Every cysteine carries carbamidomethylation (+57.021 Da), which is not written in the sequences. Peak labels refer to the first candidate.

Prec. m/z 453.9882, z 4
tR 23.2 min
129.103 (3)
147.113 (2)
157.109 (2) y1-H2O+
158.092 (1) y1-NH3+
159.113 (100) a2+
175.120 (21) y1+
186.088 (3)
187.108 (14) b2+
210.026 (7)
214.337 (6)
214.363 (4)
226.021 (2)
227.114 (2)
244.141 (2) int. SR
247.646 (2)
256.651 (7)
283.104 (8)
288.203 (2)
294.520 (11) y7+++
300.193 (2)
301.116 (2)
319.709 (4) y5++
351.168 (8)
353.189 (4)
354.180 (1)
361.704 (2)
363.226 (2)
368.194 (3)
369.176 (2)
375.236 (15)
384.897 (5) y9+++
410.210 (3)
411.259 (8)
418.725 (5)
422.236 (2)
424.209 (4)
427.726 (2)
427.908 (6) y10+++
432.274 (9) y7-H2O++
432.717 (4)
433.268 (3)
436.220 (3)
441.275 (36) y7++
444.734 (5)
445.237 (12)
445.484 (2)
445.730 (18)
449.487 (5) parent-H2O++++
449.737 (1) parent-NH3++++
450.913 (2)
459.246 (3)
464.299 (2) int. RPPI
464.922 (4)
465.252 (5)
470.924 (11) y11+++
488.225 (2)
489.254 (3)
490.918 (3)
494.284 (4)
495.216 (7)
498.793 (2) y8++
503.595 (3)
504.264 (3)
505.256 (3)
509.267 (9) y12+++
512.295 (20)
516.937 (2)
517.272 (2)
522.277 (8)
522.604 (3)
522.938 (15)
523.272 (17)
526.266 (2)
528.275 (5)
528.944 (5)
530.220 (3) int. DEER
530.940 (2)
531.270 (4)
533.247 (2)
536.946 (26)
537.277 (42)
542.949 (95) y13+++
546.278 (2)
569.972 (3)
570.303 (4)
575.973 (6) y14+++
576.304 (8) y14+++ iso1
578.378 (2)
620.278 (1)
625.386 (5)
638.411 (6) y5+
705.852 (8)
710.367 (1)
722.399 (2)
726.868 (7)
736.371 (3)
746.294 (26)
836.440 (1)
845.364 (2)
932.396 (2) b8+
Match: SVTDEERDSRPPIRR
Match probability: 99%
Alternative assignments: none
PTMs: none
Mass error: -0.1 ppm
Explained intensity: 46%
Cleavages seen: 10 of 14
Protein match: Coatomer subunit beta (SEC26, P41810)
Protein's organism: Saccharomyces cerevisiae
Precursor neutral mass: 1811.924 Da

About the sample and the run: The sample was prepared from Saccharomyces cerevisiae. Conditions of this sample: strain: VBD2070; material: meiotic cells; genotype: ndt80 deletion, Exo1-TAP, inducible CDC5; treatment: CDC5 induction; time: 8 h 15 min in meiosis (1 h 15 min after CDC5 induction); medium: sporulation medium; extract: Exo1-TAP pull-down, excised gel band. Peptides were produced with trypsin as the protease. For these measurements the instrument was Q Exactive HF-X and fragmentation was done by HCD.